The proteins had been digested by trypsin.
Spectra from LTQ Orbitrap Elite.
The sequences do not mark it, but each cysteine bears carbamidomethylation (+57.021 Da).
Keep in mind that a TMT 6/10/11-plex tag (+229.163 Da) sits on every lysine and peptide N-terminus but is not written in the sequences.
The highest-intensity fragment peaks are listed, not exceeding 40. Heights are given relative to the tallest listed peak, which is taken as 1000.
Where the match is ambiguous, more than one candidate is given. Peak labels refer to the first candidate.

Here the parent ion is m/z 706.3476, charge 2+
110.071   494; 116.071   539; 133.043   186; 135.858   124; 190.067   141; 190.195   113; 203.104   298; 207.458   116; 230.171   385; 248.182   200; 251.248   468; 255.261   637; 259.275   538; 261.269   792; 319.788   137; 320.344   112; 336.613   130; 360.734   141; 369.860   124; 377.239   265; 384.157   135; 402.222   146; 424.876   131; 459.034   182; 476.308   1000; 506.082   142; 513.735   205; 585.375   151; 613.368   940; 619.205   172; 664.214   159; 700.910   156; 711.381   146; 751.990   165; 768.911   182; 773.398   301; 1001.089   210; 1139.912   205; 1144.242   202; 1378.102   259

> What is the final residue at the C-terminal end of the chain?
Proline [P].

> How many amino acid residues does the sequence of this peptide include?
10 residues.

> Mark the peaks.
{"476.31": "b2", "613.37": "b3", "116.07": "y1", "110.07": "H immonium", "230.17": "intact tag", "773.40": "b4", "203.10": "y2", "377.24": "b1", "133.04": "C(cam) immonium", "585.38": "a3"}

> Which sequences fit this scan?
#1 FVHCTTSFSP [confident]

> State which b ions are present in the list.
b1, b2, b3 and b4.

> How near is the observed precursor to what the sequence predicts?
Theoretical m/z = 706.3475, thus error = +0.1 ppm.